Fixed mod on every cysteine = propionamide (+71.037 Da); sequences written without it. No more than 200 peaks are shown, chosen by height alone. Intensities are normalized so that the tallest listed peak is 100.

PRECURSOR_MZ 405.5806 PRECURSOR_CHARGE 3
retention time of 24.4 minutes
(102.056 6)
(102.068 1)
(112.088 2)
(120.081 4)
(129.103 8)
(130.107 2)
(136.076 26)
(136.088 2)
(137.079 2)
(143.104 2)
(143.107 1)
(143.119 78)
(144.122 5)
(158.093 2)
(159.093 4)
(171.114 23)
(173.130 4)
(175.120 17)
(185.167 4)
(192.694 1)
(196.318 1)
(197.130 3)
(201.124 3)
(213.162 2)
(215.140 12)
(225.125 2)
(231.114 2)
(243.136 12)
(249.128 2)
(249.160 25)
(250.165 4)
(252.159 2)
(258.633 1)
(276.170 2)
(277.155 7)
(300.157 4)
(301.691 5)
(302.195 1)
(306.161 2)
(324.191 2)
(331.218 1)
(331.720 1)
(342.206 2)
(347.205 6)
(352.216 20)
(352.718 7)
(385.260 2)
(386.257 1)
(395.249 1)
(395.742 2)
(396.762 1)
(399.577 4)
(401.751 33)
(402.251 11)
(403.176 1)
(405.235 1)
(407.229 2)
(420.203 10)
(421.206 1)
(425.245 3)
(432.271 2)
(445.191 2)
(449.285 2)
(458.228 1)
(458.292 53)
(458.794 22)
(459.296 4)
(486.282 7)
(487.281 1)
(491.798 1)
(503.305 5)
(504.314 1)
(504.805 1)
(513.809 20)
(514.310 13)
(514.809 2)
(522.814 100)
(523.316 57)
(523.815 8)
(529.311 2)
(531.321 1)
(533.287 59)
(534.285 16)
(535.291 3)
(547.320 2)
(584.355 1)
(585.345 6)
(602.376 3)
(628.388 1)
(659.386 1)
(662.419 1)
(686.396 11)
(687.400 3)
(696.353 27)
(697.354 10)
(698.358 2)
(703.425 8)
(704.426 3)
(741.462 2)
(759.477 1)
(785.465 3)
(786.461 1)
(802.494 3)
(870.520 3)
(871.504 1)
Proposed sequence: GLELVTVATRR - 99%
Mods: none; Precursor mass error: +4.7 ppm; Bonds covered: 9 of 10; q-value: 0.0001
Peak identities:
- E immonium, 102.056
- R-NH3 immonium, 112.088
- a2, 143.119
- a2 iso1, 144.122
- y1-NH3, 158.093
- b2, 171.114
- internal-VT-CO, 173.130
- y1, 175.120
- internal-LV-CO, 185.167
- internal-VT, 201.124
- internal-LV, 213.162
- internal-LE-CO, 215.140
- internal-LE-H2O, 225.125
- internal-LE, 243.136
- y4++, 252.159
- b3, 300.157
- y5++, 301.691
- y5++ iso1, 302.195
- internal-ELV-H2O, 324.191
- y2, 331.218
- internal-ELV, 342.206
- y6++, 352.216
- y6++ iso1, 352.718
- prec-H2O+++, 399.577
- y7++, 401.751
- y7++ iso1, 402.251
- y3, 432.271
- y8-H2O++, 449.285
- y8++, 458.292
- y8++ iso1, 458.794
- y8++ iso2, 459.296
- y4-NH3, 486.282
- y4-NH3 iso1, 487.281
- y4, 503.305
- y9-H2O++, 513.809
- y9-H2O++ iso1, 514.310
- y9-H2O++ iso2, 514.809
- y9++, 522.814
- y9++ iso1, 523.316
- y9++ iso2, 523.815
- y5-NH3, 585.345
- y5, 602.376
- y6-NH3, 686.396
- y6-NH3 iso1, 687.400
- y6, 703.425
- y6 iso1, 704.426
- y7-NH3, 785.465
- y7-NH3 iso1, 786.461
- y7, 802.494

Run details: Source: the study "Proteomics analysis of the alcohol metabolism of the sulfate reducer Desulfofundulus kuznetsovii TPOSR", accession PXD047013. Species of origin: Desulfofundulus sp. TPOSR. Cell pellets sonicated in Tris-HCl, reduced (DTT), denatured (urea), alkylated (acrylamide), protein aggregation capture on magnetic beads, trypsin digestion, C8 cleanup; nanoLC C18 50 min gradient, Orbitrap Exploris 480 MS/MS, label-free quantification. Recorded for this sample: strain: TPOSR (DSM 110707); genome: GCF_011393055.1; material: cells; treatment: lactate (20 mM) as electron donor; time: mid-exponential phase. Enzyme: trypsin. Recorded with HCD fragmentation (instrument: Orbitrap Exploris 480).